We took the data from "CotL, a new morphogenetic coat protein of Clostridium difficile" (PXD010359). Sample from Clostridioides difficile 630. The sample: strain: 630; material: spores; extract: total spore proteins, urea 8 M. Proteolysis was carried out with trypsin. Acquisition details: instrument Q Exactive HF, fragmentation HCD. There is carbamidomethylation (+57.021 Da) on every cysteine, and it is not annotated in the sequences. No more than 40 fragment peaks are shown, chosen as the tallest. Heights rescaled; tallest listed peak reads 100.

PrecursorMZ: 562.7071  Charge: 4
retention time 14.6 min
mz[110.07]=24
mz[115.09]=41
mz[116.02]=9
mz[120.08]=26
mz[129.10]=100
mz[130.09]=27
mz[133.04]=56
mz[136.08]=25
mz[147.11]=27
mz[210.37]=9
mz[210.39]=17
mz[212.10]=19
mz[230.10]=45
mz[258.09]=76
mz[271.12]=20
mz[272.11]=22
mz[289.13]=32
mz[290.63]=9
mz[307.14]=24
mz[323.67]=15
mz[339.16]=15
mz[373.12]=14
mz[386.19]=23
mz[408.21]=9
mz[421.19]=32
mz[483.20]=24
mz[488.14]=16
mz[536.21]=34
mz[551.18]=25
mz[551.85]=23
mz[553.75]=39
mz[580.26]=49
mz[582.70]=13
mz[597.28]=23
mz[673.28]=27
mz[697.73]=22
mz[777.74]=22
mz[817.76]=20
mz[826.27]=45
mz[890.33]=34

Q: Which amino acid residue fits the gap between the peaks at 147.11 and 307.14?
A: Observed difference: 160.03. Matching residue: cysteine (C) with carbamidomethylation. Residue mass: 160.03.

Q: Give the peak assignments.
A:
* 147.11 = y1 +K
* 307.14 = y2 +C
* 421.19 = y3 +N
* 536.21 = y4 +D
* 673.28 = y5 +H
* 890.33 = y7 +GC
* 582.70 = y9++ +NC
* 697.73 = y11++ +DD
* 777.74 = y12++ +C
* 826.27 = y13++ +P
* 551.18 = y13+++
* 258.09 = b2 +PC
* 386.19 = b3 +K
* 597.28 = b5 +PN
* 129.10 = y1-H2O
* 130.09 = y1-NH3
* 289.13 = y2-H2O
* 817.76 = y13-NH3++
* 580.26 = b5-NH3
* 290.63 = b5-NH3++
* 339.16 = b6-NH3++
* 230.10 = a2
* 212.10 = int PN
* 373.12 = int PCD
* 488.14 = int PCDD
* 110.07 = imm(H)
* 133.04 = imm(C(cam))

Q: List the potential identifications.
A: PCKPNPCDDNCGCHDNCK (confidence 99%)

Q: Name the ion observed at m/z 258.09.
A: The ion at m/z 258.09 is b2, corresponding to the first 2 residues (PC), charge 1+.

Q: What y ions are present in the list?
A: y1, y2, y3, y4, y5, y7, y9, y11, y12 and y13.

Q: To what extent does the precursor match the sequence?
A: The expected m/z is 562.7078, making the error -1.2 ppm.